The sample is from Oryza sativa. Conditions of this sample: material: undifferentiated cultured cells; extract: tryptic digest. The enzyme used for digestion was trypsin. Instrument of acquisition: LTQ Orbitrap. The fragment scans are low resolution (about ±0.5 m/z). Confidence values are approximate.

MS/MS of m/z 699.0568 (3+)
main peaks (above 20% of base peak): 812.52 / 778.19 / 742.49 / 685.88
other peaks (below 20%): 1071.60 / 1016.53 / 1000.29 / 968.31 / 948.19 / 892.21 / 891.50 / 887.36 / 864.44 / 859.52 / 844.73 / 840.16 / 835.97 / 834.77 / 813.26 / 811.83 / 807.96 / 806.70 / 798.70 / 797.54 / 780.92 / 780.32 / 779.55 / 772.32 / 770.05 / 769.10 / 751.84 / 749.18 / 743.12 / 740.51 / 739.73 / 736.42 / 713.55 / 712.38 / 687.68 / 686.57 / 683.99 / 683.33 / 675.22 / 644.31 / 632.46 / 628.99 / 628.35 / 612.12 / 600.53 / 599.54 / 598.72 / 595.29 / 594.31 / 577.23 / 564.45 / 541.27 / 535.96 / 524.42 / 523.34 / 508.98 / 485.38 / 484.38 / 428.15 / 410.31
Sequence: EAINLALDKGPNFIDPLVR, probability 99%
Chemical formula: C95H155N25O28
Calculated monoisotopic mass: 2094.1473 Da
Backbone bonds with an ion: 13 of 18
Observed mass: 2094.149 Da
Residues whose order the peaks leave open: E1-A2, P11-N12, P16-R19
Fragment annotation:
b4 428.15
y4 484.38
y4 M+1 485.38
b5-H2O 523.34
b5-H2O M+1 524.42
y9^2 535.96
b5 541.27
y10^2 564.45
b6-H2O 594.31
y5 599.54
y5 M+1 600.53
y11^2 628.35
b13-H2O^2 683.33
y12^2 685.88
y6 712.38
y6 M+1 713.55
y13^2 742.49
y14^2 778.19
b15-H2O^2 797.54
a8 812.52
y15^2 834.77
y7 859.52
y16^2 891.50
y17^2 948.19